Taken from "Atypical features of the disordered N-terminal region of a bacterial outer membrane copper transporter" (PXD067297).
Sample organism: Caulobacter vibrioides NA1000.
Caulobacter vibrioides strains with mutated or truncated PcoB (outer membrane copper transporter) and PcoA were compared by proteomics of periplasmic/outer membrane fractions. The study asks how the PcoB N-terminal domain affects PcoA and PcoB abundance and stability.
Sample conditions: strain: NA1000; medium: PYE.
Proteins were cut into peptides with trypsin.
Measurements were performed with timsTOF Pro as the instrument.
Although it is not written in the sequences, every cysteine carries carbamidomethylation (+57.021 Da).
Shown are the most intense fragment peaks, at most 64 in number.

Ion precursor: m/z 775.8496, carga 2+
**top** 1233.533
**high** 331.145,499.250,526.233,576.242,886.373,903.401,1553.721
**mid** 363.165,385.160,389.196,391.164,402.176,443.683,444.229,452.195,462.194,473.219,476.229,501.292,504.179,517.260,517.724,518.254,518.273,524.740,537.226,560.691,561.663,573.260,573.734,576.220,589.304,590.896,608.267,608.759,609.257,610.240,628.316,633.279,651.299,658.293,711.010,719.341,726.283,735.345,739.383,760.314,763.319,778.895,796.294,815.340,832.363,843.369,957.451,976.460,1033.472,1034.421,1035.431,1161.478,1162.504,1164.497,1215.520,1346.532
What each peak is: y4 = 389.196 | y5 = 517.260 | y7 = 719.341 | b4 = 391.164 | b5 = 462.194 | b6 = 576.242 | b9 = 832.363 | b10 = 903.401 | b11 = 1034.421 | b12 = 1162.504 | b13 = 1233.533 | y5-H2O = 499.250 | y10-H2O = 957.451 | b9-NH3 = 815.340 | b10-NH3 = 886.373 | b13-H2O = 1215.520 | a4 = 363.165 | internal AMQ = 331.145 | internal MQAI = 444.229 | b11 13C = 1035.431
Candidate peptides:
  DAGFANGQAAMQAIGE (0.99)
Modifications: none
Calculated monoisotopic mass: 1549.6831 Da
Explained intensity: 49%
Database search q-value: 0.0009
Neutral mass: 1549.685 Da
Specificity: one end was not made by the enzyme